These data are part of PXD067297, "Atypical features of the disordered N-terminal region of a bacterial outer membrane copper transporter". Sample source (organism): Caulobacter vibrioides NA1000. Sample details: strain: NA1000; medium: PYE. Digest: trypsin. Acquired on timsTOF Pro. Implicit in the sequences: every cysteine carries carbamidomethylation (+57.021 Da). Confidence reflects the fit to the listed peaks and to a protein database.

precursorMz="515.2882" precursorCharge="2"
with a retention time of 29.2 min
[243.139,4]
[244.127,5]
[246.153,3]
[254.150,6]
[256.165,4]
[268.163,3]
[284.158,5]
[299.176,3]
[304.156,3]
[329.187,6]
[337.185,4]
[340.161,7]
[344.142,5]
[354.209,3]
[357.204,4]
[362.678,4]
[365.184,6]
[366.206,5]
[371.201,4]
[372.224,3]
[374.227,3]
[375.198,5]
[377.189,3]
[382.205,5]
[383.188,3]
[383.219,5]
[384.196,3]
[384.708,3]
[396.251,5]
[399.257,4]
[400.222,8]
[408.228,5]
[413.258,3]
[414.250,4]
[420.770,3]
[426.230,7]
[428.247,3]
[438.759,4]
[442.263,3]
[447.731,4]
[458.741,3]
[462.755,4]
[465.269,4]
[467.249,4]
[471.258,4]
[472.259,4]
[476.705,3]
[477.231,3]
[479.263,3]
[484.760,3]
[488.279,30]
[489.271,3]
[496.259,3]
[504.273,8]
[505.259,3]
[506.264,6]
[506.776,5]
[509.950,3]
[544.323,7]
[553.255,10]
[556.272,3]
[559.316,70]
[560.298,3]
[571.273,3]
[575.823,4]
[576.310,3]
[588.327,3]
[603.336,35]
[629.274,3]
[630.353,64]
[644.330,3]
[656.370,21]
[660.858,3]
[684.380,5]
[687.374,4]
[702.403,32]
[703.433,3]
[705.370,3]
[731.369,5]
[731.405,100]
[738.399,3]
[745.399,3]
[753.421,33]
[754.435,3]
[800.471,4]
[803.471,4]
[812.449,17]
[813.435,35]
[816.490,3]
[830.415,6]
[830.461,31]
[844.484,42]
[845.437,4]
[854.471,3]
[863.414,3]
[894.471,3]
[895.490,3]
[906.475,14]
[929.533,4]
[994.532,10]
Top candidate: ANLTAALEAR (very high)
Share of listed intensity explained: 41%; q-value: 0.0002; Protein match: Cobaltochelatase subunit CobT (CCNA_00708, A0A0H3C7M1); Taxon: Caulobacter vibrioides; Measured neutral mass: 1028.562 Da; Order not fixed by the main ion series: A1-N2, A9-R10
Fragment matches: 246.15 y2, 375.20 y3, 488.28 y4, 559.32 y5, 630.35 y6, 731.41 y7, 366.21 y7^2, 844.48 y8, 299.18 b3, 400.22 b4, 471.26 b5, 357.20 y7-H2O^2, 382.21 b4-H2O, 383.19 b4-NH3, 372.22 a4, 506.78 parent-NH3^2, 244.13 internal TAA, 256.17 internal AAL